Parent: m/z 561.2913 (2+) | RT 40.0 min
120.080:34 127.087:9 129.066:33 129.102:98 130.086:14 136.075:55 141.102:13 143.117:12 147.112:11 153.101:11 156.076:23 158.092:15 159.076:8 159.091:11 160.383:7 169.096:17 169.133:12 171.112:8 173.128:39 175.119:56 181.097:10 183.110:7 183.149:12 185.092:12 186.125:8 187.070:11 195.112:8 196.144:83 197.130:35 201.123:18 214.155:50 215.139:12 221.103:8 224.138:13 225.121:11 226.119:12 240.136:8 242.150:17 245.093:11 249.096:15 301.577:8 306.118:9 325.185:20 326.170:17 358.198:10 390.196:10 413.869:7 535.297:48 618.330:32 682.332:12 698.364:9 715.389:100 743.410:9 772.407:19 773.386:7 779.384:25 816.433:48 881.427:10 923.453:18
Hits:
1. QITPM(+15.99)GGFVR	99%
PTMs: oxidation on M5; Calculated mass: 1120.5699 Da; Mass error: -1.7 ppm; Explained intensity: 41%; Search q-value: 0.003; Stretches of unproven order: Q1-I2, G6-V9
Assignments:
120.080,imm. F
158.092,y1-NH3+
175.119,y1+
214.155,a2+
224.138,b2-H2O+
225.121,b2-NH3+
242.150,b2+
325.185,b3-H2O+
326.170,b3-NH3+
358.198,y7-CH4SO++
390.196,y7++
535.297,y5+
618.330,y6-CH4SO+
682.332,y6+
715.389,y7-CH4SO+
779.384,y7+
816.433,y8-CH4SO+

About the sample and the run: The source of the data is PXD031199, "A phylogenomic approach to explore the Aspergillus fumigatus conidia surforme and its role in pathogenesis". Conditions of this sample: material: conidial surface peptides (trypsin shaving); medium: potato dextrose agar. Proteins were cut into peptides with trypsin. Data were collected on Q Exactive HF.